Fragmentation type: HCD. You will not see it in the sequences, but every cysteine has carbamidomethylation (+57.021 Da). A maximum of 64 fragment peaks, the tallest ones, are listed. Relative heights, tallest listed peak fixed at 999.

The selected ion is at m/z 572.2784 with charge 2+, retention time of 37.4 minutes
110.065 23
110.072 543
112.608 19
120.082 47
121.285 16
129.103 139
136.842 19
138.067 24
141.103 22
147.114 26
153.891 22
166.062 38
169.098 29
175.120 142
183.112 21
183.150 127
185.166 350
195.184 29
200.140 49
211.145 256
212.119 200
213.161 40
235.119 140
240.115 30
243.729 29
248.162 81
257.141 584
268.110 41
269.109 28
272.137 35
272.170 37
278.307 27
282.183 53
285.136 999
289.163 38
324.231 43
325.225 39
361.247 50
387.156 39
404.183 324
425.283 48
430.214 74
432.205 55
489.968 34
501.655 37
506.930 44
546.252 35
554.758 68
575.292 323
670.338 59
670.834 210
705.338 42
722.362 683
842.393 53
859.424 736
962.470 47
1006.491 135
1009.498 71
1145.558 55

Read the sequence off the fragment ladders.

The neutral mass calculated from the precursor m/z 572.2784 and charge 2+ is 1142.542 Da.

y series, C-terminal residue first, counted from water plus a proton (19.018):
y1 175.120: +156.102 = R
y2 289.163: +114.043 = N
y 575.292: +286.129 = residues not identified by this step
y 722.362: +147.070 = F
y 859.424: +137.062 = H
y 1006.491: +147.067 = F
Delta (MH+ - last y): 137.06 = H

From these steps alone: HFHF[286.129 Da]NR.

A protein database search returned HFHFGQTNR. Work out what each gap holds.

GQT accounts for the 286.129 gap (calc. 286.128).
The whole peptide comes to 1142.537 Da, against 1142.542 measured.

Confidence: near certain, 99%
Labelled peaks: H immonium = 110.07; F immonium = 120.08; y1 = 175.12; a2 = 257.14; y2-NH3 = 272.14; b2 = 285.14; y2 = 289.16; b3-H2O = 404.18; y7++ = 430.21; internal FHF = 432.21; y5 = 575.29; y6-NH3 = 705.34; y6 = 722.36; y7-NH3 = 842.39; y7 = 859.42; y8 = 1006.49